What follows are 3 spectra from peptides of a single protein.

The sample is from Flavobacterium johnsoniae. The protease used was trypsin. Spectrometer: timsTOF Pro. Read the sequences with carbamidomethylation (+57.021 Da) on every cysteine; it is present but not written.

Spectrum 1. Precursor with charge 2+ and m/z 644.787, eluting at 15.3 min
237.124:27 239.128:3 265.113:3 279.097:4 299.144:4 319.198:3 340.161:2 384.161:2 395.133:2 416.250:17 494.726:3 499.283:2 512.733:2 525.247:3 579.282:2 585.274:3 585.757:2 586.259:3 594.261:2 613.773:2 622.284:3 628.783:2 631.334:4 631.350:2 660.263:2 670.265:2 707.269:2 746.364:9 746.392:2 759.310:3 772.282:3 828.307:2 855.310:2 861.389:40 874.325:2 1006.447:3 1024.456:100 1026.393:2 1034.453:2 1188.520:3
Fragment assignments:
319.198,y3
416.250,y4
631.334,y6
746.364,y7
861.389,y8
1024.456,y9
512.733,y9^2
594.261,y10^2
772.282,b6
499.283,y5-H2O
1006.447,y9-H2O
585.757,y10-NH3^2
855.310,b7-H2O
237.124,a2
279.097,int(YD)
586.259,y10-NH3^2 iso1
Likeliest peptide: TYYDDNTPATK
Confidence: near certain, 99%

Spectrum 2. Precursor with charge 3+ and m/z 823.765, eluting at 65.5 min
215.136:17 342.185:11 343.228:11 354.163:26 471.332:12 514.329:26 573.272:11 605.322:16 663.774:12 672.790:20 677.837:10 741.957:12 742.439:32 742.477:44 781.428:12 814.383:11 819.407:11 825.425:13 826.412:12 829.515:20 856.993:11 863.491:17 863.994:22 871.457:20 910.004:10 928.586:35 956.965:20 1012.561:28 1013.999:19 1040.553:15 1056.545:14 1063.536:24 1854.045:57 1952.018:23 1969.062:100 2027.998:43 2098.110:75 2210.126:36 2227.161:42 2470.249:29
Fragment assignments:
343.228,y3
471.332,y4
742.477,y7
829.515,y8
928.586,y9
514.329,y10^2
741.957,y14^2
863.491,y16^2
1854.045,y17
1969.062,y18
2098.110,y19
2227.161,y20
1952.018,y18-NH3
1040.553,y19-H2O^2
2210.126,y20-NH3
354.163,b3-H2O
215.136,a2
863.994,y16^2 iso1
Likeliest peptide: ELEEDQNELNEVVVSGTLKPVK
Confidence: near certain, 99%

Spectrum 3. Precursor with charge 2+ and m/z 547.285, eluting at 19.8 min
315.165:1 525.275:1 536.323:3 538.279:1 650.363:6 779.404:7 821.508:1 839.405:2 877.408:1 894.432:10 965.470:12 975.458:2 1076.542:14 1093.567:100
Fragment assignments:
536.323,y4
650.363,y5
779.404,y6
894.432,y7
965.470,y8
315.165,b3
877.408,y7-NH3
538.279,parent-H2O^2
1093.567,parent
Likeliest peptide: KADENTIFR
Confidence: near certain, 99%

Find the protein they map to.
Outer membrane receptor for ferrienterochelin and colicins (SAMN05444388_108106, A0A1M5RDD6).

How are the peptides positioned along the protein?
ELEEDQNELNEVVVSGTLKPVK (93-114), TYYDDNTPATK (411-421), KADENTIFR (470-478).

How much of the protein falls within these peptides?
They account for 42 of the protein's 750 residues (6%).